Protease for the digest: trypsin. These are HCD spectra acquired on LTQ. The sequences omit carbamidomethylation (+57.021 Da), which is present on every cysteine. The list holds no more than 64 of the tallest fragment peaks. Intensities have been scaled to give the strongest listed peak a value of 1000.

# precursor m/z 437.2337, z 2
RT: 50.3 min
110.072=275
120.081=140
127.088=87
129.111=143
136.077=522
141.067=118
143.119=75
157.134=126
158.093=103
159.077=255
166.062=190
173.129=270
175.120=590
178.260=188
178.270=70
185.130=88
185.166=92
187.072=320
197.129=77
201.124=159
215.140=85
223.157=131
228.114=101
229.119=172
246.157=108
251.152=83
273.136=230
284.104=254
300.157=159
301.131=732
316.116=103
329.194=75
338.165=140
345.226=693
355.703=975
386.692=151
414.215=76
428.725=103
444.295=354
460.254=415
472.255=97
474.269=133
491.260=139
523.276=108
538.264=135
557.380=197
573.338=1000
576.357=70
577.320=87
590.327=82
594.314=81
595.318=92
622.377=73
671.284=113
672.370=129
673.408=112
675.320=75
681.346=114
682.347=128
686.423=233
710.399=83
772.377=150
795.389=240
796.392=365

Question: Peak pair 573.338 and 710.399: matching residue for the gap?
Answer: A difference of 137.061 is observed; it matches histidine (H), residue mass 137.059.

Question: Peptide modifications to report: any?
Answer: No.

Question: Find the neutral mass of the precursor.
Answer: The value is 872.453 Da, the product of (m/z − 1.00728) and 2.

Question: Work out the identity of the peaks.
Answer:
| m/z | ion |
|---|---|
| 175.120 | y1 |
| 345.226 | y3 |
| 460.254 | y4 |
| 573.338 | y5 |
| 710.399 | y6 |
| 355.703 | y6^2 |
| 301.131 | b2 |
| 414.215 | b3 |
| 158.093 | y1-17 |
| 681.346 | b6-18 |
| 273.136 | a2 |
| 428.725 | parent-17^2 |
| 223.157 | int. HI-28 |
| 251.152 | int. HI |
| 110.072 | H immonium |
| 136.077 | Y immonium |

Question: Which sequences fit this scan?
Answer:
- YHIDGLR | confident
Probably mixed in: IDALVNSAGHGPR, charge 3, m/z 436.24; its peaks: b2 229.119, b3 300.157, y3 329.194, y5 523.276, y6 594.314, y8 795.389